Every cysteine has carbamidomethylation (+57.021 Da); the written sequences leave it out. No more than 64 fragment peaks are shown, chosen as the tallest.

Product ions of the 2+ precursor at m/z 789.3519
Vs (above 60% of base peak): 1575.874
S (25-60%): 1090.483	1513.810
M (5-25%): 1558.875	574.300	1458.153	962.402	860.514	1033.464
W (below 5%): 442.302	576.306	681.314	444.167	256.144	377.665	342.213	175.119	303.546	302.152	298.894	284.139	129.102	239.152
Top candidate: FGPWGAGCGNPGCLK (prob. 90%)
Modified residues: only the fixed ones
Theoretical neutral mass: 1576.6915 Da
Error: -1.4 ppm
Share of listed intensity explained: 24%
Backbone bonds with an ion: 4 of 14
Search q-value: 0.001
Protein: ADP-ribosylglycohydrolase (CHLRE_11g477950v5, A0A2K3D8I0)
Organism: Chlamydomonas reinhardtii
Residues the ladder does not order: F1-P3, A6-N10, P11-K15
Peaks accounted for: 129.102 -> y1-18; 284.139 -> b3-18; 302.152 -> b3; 574.300 -> y5; 1033.464 -> y10; 1090.483 -> y11

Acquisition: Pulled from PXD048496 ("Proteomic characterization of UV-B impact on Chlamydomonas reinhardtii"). Species of origin: Chlamydomonas reinhardtii. Sample conditions: material: cells, membrane-enriched pellet; treatment: control (UV-B blocked); time: 16 h; medium: High Salt Medium. Digestion protease: trypsin. The instrument in this experiment was Q Exactive HF.